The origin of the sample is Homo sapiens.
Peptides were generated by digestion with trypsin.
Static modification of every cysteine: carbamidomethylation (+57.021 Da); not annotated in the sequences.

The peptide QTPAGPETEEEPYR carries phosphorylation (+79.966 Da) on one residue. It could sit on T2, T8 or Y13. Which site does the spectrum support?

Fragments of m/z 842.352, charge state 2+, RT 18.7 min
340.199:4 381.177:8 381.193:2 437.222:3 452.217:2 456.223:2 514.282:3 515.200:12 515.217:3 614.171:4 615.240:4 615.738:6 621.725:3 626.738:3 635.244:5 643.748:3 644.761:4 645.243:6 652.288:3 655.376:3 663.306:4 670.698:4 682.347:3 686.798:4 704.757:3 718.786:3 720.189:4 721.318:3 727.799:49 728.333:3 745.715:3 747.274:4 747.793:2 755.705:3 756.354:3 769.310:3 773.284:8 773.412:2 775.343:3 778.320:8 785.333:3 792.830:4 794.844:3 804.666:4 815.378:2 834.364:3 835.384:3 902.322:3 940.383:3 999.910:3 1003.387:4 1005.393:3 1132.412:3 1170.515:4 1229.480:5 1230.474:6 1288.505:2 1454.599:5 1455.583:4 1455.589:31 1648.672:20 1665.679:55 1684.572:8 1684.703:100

The modification sits at Y13, so the peptide is QTPAGPETEEEPY(ph)R. Ion(s) y3 at 515.200, y5 at 773.284 and y6 at 902.322: match for Y13, no match for T8. y3 at 515.200, y12²⁺ at 727.799 and y5 at 773.284 will fit Y13 but will not fit T2.

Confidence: 99%
Peak identities:
y3 515.200
y5 773.284
y6 902.322
y7 1003.387
y8 1132.412
y9 1229.480
y9²⁺ 615.240
y10²⁺ 643.748
y12 1454.599
y12²⁺ 727.799
y13²⁺ 778.320
y10-NH3²⁺ 635.244
y12-H2O²⁺ 718.786
y13-H2O²⁺ 769.310
b4-NH3 381.177
b5-H2O 437.222
b7-H2O 663.306
internal PAGPE 452.217
y9 M+1 1230.474